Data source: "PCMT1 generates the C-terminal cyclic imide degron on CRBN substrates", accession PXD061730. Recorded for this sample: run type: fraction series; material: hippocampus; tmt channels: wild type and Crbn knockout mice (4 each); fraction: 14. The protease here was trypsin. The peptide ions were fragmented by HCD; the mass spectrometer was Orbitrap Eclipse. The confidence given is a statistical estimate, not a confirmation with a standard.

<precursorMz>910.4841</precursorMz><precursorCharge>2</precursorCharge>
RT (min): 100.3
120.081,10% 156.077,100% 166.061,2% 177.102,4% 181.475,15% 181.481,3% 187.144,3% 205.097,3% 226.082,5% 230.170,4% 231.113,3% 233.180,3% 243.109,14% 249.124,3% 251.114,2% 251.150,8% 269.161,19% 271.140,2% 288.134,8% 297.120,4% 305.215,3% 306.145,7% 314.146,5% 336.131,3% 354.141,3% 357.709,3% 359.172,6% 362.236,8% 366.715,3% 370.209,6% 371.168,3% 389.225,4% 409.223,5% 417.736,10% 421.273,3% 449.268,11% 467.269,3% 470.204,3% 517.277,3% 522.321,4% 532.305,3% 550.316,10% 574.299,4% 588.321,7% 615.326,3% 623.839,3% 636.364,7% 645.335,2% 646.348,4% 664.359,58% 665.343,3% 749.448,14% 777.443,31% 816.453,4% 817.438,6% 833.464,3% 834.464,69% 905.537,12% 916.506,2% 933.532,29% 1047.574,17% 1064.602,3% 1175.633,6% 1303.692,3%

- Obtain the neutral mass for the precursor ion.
  1818.954 Da [(m/z − 1.00728) × 2].

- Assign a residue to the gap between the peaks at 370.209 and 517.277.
  A residue mass of 147.068, that of phenylalanine (F), matches the observed gap of 147.068.

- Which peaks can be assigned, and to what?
  156.08: y1
269.16: y2
370.21: y3
517.28: y4
574.30: y5
645.34: y6
362.24: b1
449.27: b2
550.32: b3
664.36: b4
777.44: b5
834.46: b6
933.53: b7
1047.57: b8
1175.63: b9
1303.69: b11
251.15: y2-18
532.31: b3-18
646.35: b4-18
816.45: b6-18
817.44: b6-17
916.51: b7-17
421.27: a2
522.32: a3
636.36: a4
749.45: a5
905.54: a7
177.10: internal GF-28
205.10: internal GF
231.11: internal FT-18
243.11: internal NQ
249.12: internal FT
271.14: internal GVN
288.13: internal GFT-18
306.15: internal GFT
314.15: internal NQA
371.17: internal NQAG
120.08: imm F
305.22: whole tag

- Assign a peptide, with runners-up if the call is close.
  (tmtpro)-GSTNLGVNQAGFTLH - 99%

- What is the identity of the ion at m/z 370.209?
  That's y3 at m/z 370.209, in other words the last 3 residues (TLH), charge 1+.